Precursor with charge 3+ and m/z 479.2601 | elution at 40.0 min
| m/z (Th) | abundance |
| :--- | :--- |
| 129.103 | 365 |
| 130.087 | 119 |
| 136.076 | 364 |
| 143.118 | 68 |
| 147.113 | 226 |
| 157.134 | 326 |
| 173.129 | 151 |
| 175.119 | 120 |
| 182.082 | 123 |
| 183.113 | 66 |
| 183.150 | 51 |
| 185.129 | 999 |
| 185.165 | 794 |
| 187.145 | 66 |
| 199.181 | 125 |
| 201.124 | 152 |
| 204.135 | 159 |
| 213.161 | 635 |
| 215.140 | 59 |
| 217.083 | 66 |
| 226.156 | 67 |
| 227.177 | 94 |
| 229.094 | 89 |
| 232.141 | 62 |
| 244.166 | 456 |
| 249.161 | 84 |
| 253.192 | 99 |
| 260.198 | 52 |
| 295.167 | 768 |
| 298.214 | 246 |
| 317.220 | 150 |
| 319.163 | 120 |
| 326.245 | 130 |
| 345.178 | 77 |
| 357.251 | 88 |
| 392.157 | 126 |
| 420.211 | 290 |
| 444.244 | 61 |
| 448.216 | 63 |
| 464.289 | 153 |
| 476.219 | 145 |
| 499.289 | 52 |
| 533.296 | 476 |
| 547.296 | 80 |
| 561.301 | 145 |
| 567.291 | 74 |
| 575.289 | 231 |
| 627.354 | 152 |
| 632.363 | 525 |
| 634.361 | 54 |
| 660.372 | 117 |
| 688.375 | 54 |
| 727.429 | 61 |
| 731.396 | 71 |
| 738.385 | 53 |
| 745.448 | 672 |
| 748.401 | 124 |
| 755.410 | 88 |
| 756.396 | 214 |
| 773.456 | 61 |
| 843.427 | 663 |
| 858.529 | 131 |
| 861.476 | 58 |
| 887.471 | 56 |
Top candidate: KSDMILNNYLPK [90%]
Elemental formula: C64H106N16O19S; Precursor error: +3.0 ppm; Bond coverage: 6 of 11; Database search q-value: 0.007
Identified fragments:
- 129.103: y1-H2O
- 130.087: y1-NH3
- 136.076: immonium Y
- 147.113: y1
- 226.156: y2-H2O
- 244.166: y2
- 357.251: y3
- 547.296: a5
- 575.289: b5
- 634.361: y5
- 688.375: b6
- 748.401: y6

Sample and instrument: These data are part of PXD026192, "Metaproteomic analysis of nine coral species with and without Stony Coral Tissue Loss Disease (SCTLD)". The sample: organism: Pseudodiploria clivosa; material: coral nubbin (tissue with skeleton). For digestion, trypsin was used. Source instrument: Orbitrap Fusion Lumos.